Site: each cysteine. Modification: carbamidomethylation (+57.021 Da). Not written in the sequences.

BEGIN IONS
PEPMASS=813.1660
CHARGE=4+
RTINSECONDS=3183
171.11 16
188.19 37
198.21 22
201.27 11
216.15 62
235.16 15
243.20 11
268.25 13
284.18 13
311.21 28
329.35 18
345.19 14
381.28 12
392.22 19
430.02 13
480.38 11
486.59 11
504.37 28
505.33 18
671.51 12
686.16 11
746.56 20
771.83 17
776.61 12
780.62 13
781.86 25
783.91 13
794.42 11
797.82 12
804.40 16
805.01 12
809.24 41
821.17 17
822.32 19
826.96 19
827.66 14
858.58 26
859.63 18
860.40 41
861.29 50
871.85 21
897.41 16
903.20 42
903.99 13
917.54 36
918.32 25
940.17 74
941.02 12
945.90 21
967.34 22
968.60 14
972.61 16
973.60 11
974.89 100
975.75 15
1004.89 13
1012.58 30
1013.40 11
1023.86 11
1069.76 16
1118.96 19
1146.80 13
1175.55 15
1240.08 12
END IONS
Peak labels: 188.19 (a2) | 216.15 (b2) | 311.21 (b3-H2O) | 329.35 (b3) | 381.28 (y6++) | 430.02 (y7++) | 671.51 (y12++) | 771.83 (y14++) | 783.91 (y21+++) | 804.40 (b14++) | 822.32 (y15++) | 826.96 (y22+++) | 858.58 (y7) | 859.63 (y7 M+1) | 871.85 (y16++) | 903.20 (y24+++) | 940.17 (y17++) | 972.61 (y8) | 973.60 (y8 M+1) | 1004.89 (y18++) | 1012.58 (y27+++) | 1118.96 (y20++) | 1175.55 (y21++) | 1240.08 (y22++)
Best match: NTLSQEVEIVEEHVTSLGLAQNPENQSRK (confidence 99%)
Mods: none; Elemental formula: C136H225N41O51; Matched intensity: 41%; Backbone bonds with an ion: 15 of 28; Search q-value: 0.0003; Residues the ladder does not order: N1-T2, S4-Q5, E6-V7, V10-E11, S16-L17, G18-Q21, E24-K29

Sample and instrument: Synthetic tryptic peptides representing human proteins were made in pools of about 1,000 peptides and measured by LC-MS/MS. Runs differ by peptide pool and by fragmentation method (HCD, CID, ETD, EThCD), to build a spectral library for deep-learning spectrum prediction. Sample conditions: run type: standard; material: synthetic tryptic peptide pool. Acquired on Orbitrap Fusion ETD with HCD. The fragment scans are low resolution (about ±0.5 m/z). These are synthetic peptides, not a digest.